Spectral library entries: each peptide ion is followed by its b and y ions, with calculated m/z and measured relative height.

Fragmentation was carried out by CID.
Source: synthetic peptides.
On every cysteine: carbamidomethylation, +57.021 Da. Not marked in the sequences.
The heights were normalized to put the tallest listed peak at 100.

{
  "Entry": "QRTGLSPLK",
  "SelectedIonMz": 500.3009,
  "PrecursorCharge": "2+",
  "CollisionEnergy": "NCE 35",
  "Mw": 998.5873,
  "msms": [[147.113, 13.3, "y1"], [260.197, 11.7, "y2"], [285.167, 5.0, "b2"], [357.250, 51.7, "y3"], [358.221, 8.3, "y7(2+)"], [370.706, 45.0, "b7(2+)"], [386.215, 61.7, "b3"], [427.248, 16.7, "b8(2+)"], [436.272, 20.0, "y8(2+)"], [443.236, 1.7, "b4"], [444.282, 75.0, "y4"], [556.320, 20.0, "b5"], [557.366, 13.3, "y5"], [614.387, 5.0, "y6"], [643.352, 71.7, "b6"], [715.435, 15.0, "y7"], [740.405, 31.7, "b7"], [853.489, 100.0, "b8"], [871.536, 20.0, "y8"]]
}

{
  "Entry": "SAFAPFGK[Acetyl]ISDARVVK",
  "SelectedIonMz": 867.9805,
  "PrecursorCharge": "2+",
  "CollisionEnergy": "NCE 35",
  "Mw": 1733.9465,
  "msms": [[306.145, 10.0, "b3"], [345.250, 2.0, "y3"], [377.182, 6.0, "b4"], [444.269, 8.0, "y8(2+)"], [474.235, 2.0, "b5"], [501.351, 4.0, "y4"], [529.322, 1.0, "y9(2+)"], [557.833, 9.0, "y10(2+)"], [572.388, 38.0, "y5"], [621.303, 2.0, "b6"], [631.367, 3.0, "y11(2+)"], [678.325, 2.0, "b7"], [679.893, 100.0, "y12(2+)"], [687.415, 8.0, "y6"], [695.859, 3.0, "b13(2+)"], [715.412, 30.0, "y13(2+)"], [745.394, 7.0, "b14(2+)"], [774.447, 26.0, "y7"], [788.946, 24.0, "y14(2+)"], [794.928, 6.0, "b15(2+)"], [824.464, 5.0, "y15(2+)"], [848.430, 7.0, "b8"], [887.531, 21.0, "y8"], [961.514, 9.0, "b9"], [1048.546, 2.0, "b10"], [1057.636, 8.0, "y9"], [1114.658, 25.0, "y10"], [1163.573, 14.0, "b11"], [1234.610, 2.0, "b12"], [1261.726, 8.0, "y11"], [1358.779, 70.0, "y12"], [1390.711, 3.0, "b13"], [1429.816, 5.0, "y13"], [1489.780, 6.0, "b14"], [1588.848, 11.0, "b15"]]
}

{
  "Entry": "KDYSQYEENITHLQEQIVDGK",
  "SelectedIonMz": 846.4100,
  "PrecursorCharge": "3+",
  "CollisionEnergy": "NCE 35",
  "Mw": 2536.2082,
  "msms": [[319.161, 10.0, "y3"], [407.193, 5.0, "b3"], [418.230, 10.0, "y4"], [494.225, 2.0, "b4"], [531.314, 7.0, "y5"], [579.241, 2.0, "b9(2+)"], [583.812, 18.0, "y10(2+)"], [622.283, 4.0, "b5"], [634.336, 15.0, "y11(2+)"], [635.783, 4.0, "b10(2+)"], [659.372, 7.0, "y6"], [686.307, 5.0, "b11(2+)"], [690.878, 5.0, "y12(2+)"], [747.899, 17.0, "y13(2+)"], [754.836, 20.0, "b12(2+)"], [785.346, 5.0, "b6"], [788.415, 16.0, "y7"], [811.378, 27.0, "b13(2+)"], [812.420, 16.0, "y14(2+)"], [875.408, 13.0, "b14(2+)"], [876.942, 11.0, "y15(2+)"], [914.389, 8.0, "b7"], [916.473, 29.0, "y8"], [939.929, 11.0, "b15(2+)"], [958.473, 25.0, "y16(2+)"], [1003.958, 21.0, "b16(2+)"], [1022.503, 7.0, "y17(2+)"], [1029.557, 32.0, "y9"], [1043.432, 11.0, "b8"], [1060.500, 30.0, "b17(2+)"], [1066.019, 27.0, "y18(2+)"], [1110.034, 30.0, "b18(2+)"], [1147.550, 37.0, "y19(2+)"], [1157.475, 8.0, "b9"], [1166.616, 19.0, "y10"], [1167.548, 100.0, "b19(2+)"], [1196.059, 20.0, "b20(2+)"], [1205.064, 92.0, "y20(2+)"], [1267.664, 15.0, "y11"], [1270.559, 11.0, "b10"], [1371.606, 10.0, "b11"], [1380.748, 2.0, "y12"], [1494.791, 3.0, "y13"], [1508.665, 2.0, "b12"], [1621.749, 2.0, "b13"], [1623.834, 2.0, "y14"]]
}

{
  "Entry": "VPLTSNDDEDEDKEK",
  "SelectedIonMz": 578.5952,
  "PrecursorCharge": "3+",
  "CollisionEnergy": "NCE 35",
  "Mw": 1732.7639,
  "msms": [[197.128, 5.1, "b2"], [310.213, 2.6, "b3"], [382.177, 7.7, "y6(2+)"], [404.250, 2.6, "y3"], [446.698, 12.8, "y7(2+)"], [504.212, 15.4, "y8(2+)"], [561.725, 10.3, "y9(2+)"], [648.320, 2.6, "y5"], [662.263, 23.1, "y11(2+)"], [712.787, 66.7, "y12(2+)"], [727.362, 5.1, "b7"], [763.347, 7.7, "y6"], [769.329, 100.0, "y13(2+)"], [794.336, 7.7, "b14(2+)"], [817.855, 64.1, "y14(2+)"], [842.389, 7.7, "b8"], [892.389, 2.6, "y7"], [971.432, 5.1, "b9"]]
}

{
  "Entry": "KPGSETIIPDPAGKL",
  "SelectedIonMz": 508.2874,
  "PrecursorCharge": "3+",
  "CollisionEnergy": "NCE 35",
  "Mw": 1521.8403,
  "msms": [[243.158, 3.0, "y5(2+)"], [349.198, 100.0, "y7(2+)"], [357.195, 4.0, "b7(2+)"], [405.740, 11.0, "y8(2+)"], [413.737, 24.0, "b8(2+)"], [462.282, 2.0, "y9(2+)"], [485.308, 14.0, "y5"], [499.251, 2.0, "b5"], [519.777, 2.0, "b10(2+)"], [600.335, 3.0, "y6"], [632.333, 2.0, "b13(2+)"], [696.380, 6.0, "b14(2+)"], [697.388, 62.0, "y7"], [697.880, 40.0, "y14(2+)"], [713.383, 24.0, "b7"], [810.472, 2.0, "y8"], [826.467, 37.0, "b8"]]
}